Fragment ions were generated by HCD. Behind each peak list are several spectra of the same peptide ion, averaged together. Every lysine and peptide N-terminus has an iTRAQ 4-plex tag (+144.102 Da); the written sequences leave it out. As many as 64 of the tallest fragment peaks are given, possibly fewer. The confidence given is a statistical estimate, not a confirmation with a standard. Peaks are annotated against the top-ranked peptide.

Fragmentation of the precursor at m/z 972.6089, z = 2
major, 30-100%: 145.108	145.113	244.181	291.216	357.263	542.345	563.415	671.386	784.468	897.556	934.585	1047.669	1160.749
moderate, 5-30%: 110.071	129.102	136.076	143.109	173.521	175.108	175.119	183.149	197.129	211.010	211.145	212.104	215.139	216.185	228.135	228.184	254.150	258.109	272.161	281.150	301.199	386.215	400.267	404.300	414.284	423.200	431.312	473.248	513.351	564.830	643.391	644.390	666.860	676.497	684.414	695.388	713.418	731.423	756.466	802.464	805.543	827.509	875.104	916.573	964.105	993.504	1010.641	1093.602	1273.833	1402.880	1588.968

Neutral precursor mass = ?
Take the m/z, subtract 1.00728, multiply what remains by 2, and you get 1943.203 Da.

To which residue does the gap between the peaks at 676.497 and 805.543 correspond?
They sit 129.046 apart, and that matches glutamate (E) (residue mass 129.043).

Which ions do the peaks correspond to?
291.216 = y1 +K | 563.415 = y2 +K | 676.497 = y3 +I | 805.543 = y4 +E | 934.585 = y5 +E | 1047.669 = y6 +I | 1160.749 = y7 +I | 1273.833 = y8 +I | 1402.880 = y9 +E | 244.181 = b1 +V | 357.263 = b2 +I | 414.284 = b3 +G | 542.345 = b4 +Q | 671.386 = b5 +E | 784.468 = b6 +I | 897.556 = b7 +I | 1010.641 = b8 +I | 827.509 = b12^2 | 916.573 = y5-H2O | 216.185 = a1 | 643.391 = a5 | 756.466 = a6 | 964.105 = parent-NH3^2 | 258.109 = int QE | 145.108 = intact tag

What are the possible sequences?
VIGQEIIIEEIKK (0.99)

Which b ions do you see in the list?
b1, b2, b3, b4, b5, b6, b7, b8 and b12.

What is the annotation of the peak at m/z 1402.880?
What appears at m/z 1402.880 is y9, namely the last 9 residues (EIIIEEIKK), charge 1+.